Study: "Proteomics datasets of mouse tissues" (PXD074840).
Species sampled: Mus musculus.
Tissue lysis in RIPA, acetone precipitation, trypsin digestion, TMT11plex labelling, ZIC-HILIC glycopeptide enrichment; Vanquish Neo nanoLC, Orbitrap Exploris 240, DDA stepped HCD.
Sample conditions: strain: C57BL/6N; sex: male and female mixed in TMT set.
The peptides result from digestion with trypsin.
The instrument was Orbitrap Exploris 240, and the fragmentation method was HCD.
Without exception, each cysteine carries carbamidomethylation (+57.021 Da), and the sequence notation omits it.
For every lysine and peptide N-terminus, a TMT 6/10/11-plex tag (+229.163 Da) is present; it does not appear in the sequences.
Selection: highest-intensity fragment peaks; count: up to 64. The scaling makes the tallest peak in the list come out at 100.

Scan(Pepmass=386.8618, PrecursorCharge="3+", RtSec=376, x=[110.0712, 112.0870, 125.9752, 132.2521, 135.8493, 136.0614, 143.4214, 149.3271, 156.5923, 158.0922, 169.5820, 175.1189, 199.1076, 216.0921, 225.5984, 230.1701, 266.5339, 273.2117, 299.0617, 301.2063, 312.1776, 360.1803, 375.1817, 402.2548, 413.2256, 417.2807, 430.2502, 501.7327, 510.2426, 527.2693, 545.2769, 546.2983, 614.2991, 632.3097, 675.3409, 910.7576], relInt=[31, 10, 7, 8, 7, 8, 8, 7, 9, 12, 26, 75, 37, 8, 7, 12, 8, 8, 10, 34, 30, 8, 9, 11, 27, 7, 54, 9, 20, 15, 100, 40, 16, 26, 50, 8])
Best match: AEDSNTHR (very high)
Modifications: only the fixed ones; Molecular formula: C43[13C]4H76N15[15N]O18; Calculated monoisotopic mass: 1157.5628 Da; Precursor error: +0.7 ppm; Matched intensity: 64%; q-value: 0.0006; Order not fixed by the main ion series: none
Ion assignments:
Imm-H	110.0712
Imm-R-NH3	112.0870
y2++	156.5923
y1-NH3+	158.0922
y1+	175.1189
tag ion	230.1701
a1+	273.2117
b1+	301.2063
y2+	312.1776
a2+	402.2548
y3+	413.2256
b2+	430.2502
y4-NH3+	510.2426
y4+	527.2693
b3+	545.2769
y5+	614.2991
b4+	632.3097